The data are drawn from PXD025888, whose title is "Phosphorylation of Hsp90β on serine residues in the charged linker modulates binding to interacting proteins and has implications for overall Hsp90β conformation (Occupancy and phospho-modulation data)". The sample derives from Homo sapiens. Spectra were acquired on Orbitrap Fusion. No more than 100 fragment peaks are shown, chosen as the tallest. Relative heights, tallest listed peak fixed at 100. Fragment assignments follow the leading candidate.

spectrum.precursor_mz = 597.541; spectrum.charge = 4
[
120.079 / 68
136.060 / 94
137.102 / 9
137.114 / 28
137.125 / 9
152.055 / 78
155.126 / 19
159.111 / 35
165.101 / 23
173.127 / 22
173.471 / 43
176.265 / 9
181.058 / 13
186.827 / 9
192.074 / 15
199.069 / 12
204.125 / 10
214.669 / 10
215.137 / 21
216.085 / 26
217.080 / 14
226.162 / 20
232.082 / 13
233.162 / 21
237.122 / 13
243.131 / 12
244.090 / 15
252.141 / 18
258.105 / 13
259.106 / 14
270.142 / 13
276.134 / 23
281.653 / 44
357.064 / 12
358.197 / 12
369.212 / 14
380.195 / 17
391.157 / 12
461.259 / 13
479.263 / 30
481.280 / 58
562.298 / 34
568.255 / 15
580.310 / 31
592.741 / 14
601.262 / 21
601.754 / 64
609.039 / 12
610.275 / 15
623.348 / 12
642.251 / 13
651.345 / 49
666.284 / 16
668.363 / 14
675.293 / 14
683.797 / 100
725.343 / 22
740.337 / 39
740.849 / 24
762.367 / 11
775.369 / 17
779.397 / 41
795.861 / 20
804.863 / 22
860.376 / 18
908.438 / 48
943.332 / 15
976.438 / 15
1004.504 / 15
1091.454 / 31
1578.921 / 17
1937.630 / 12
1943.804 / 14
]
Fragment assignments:
- y1 +K[Label:13C(6)15N(2)], 155.126
- y2 +A, 226.162
- y5 +GPT, 481.280
- y7 +ED, 725.343
- y9 +NH, 976.438
- y10 +D, 1091.454
- y11^2 +Q, 610.275
- y12^2 +F, 683.797
- y13^2 +I, 740.337
- y14^2 +E, 804.863
- b2 +K[Label:13C(6)15N(2)]D, 252.141
- b3 +Q, 380.195
- b4 +V, 479.263
- b5 +T, 580.310
- b6 +A, 651.345
- b7 +Q, 779.397
- b8 +E, 908.438
- y1-H2O, 137.114
- y4-NH3^2, 204.125
- y11-H2O^2, 601.262
- y11-NH3^2, 601.754
- y12-NH3^2, 675.293
- y14-H2O^2, 795.861
- y15-NH3^2, 860.376
- b4-H2O, 461.259
- b5-H2O, 562.298
- b5-H2O^2, 281.653
- b7-NH3, 762.367
- b9-NH3, 1004.504
- a6, 623.348
- EI-CO internal, 215.137
- EI internal, 243.131
- DQ internal, 244.090
- QE internal, 258.105
- PTA internal, 270.142
- FQ internal, 276.134
- FQD internal, 391.157
- imm(F), 120.079
- y13^2 iso1, 740.849
Interpretation: K[Label:13C(6)15N(2)]DQVTAQEIFQDNHEDGPTAK[Label:13C(6)15N(2)]
P(correct): 99%
Alternative assignments: n/a
Calculated monoisotopic mass: 2386.1372 Da
Matched intensity: 62%
Bonds covered: 15 of 20
Protein: X-ray repair cross-complementing protein 5 (XRCC5, P13010)
Position in protein: 545-565
Organism: Homo sapiens
Measured neutral mass: 2386.135 Da